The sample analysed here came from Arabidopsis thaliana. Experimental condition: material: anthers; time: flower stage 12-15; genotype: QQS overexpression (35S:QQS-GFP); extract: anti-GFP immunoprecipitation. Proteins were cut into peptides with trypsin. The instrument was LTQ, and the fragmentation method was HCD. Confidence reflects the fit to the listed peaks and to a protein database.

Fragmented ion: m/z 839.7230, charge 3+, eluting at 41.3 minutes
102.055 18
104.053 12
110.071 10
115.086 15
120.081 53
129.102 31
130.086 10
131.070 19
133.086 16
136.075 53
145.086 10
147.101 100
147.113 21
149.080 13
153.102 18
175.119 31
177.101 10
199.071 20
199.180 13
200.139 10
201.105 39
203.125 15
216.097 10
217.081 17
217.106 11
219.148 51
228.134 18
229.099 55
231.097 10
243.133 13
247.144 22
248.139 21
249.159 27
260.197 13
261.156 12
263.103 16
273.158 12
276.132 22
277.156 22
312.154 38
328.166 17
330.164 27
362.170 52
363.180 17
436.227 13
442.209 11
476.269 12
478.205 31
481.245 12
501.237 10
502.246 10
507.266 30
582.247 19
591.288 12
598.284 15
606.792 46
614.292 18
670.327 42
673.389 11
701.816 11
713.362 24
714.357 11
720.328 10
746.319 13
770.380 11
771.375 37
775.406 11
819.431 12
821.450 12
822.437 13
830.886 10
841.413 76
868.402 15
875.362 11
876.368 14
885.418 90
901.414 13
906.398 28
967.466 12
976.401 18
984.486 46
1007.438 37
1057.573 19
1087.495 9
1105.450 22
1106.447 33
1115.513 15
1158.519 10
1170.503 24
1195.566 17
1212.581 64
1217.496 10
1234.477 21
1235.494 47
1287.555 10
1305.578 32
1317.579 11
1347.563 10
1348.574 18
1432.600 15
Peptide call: IYEAHVGMSSTEPMVNTYANFR [99%]
Modifications: none; Chemical formula: C110H165N29O35S2; Theoretical neutral mass: 2516.1464 Da; Matched intensity: 37%; Backbone bonds with an ion: 14 of 21; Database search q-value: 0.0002; Residues the ladder does not order: I1-Y2, E3-H5, S9-E12, N20-F21
Annotated peaks:
102.055	immonium E
104.053	immonium M
110.071	immonium H
120.081	immonium F
136.075	immonium Y
175.119	y1
249.159	a2
277.156	b2
328.166	internal-PMV
436.227	y3
442.209	b8-H2O²⁺
507.266	y4
598.284	y10-NH3²⁺
606.792	y10²⁺
614.292	b5
670.327	y5
701.816	b13²⁺
713.362	b6
770.380	b7
771.375	y6
868.402	y7-NH3
885.418	y7
901.414	b8
967.466	y8-NH3
984.486	y8
1115.513	y9
1158.519	b11-H2O
1195.566	y10-NH3
1212.581	y10
1287.555	b12-H2O
1305.578	b12